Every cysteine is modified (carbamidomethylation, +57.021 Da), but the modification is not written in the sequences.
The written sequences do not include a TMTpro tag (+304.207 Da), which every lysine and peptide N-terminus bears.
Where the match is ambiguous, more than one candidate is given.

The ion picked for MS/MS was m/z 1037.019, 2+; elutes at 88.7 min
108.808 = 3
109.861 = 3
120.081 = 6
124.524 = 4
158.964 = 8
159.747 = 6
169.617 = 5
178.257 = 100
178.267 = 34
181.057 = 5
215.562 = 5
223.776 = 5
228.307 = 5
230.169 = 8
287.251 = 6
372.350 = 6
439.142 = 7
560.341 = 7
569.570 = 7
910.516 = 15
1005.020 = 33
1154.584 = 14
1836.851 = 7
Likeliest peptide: GPTM(ox)PDEDFFSLIQR
ID confidence: 60%
Could also be: -
Fragment assignments: 910.516 y7 | 1154.584 y9 +ED | 560.341 b3 +GPT | 1005.020 prec-CH4SO++ | 120.081 imm(F)

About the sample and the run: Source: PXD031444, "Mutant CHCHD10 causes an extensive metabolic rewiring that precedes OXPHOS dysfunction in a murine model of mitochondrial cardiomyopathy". Derived from Mus musculus. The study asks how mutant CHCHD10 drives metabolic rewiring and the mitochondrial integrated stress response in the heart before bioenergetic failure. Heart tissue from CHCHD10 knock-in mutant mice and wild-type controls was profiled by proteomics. Conditions of this sample: material: heart. Protease used: trypsin. Instrument: Orbitrap Fusion Lumos, HCD.